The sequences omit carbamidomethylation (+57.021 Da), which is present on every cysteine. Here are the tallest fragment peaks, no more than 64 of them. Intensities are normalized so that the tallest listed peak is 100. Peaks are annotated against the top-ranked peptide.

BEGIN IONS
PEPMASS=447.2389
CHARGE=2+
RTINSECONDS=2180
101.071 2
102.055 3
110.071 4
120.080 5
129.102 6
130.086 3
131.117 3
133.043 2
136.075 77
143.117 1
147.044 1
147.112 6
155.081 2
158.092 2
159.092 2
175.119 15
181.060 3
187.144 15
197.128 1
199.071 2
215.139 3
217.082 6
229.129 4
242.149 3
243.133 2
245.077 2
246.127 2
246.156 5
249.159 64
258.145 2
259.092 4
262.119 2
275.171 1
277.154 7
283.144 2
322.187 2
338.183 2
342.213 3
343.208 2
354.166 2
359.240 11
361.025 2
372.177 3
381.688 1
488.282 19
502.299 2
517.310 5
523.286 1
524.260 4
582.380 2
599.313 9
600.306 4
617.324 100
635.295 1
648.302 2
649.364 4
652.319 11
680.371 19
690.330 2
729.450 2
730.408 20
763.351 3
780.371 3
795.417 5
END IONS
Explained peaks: {"imm E": 102.055, "imm Y": 136.075, "y1-NH3": 158.092, "y1": 175.119, "int(IE-CO)": 215.139, "y2-NH3": 229.129, "int(IE)": 243.133, "y2": 246.156, "a2": 249.159, "int(EE)": 259.092, "b2": 277.154, "y3-NH3": 342.213, "int(IEE-H2O)": 354.166, "y3": 359.240, "int(IEE)": 372.177, "y4": 488.282, "y5-H2O": 599.313, "y5": 617.324, "y6": 730.408}
Rank 1: YIEELAR
Confidence in the match: very strong, 99%
Mods: none
Precursor mass error: -2.4 ppm
Bond coverage: 6 of 6
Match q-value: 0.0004

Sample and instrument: The sample comes from Homo sapiens. For digestion, trypsin was used. Recorded on Orbitrap Fusion Lumos.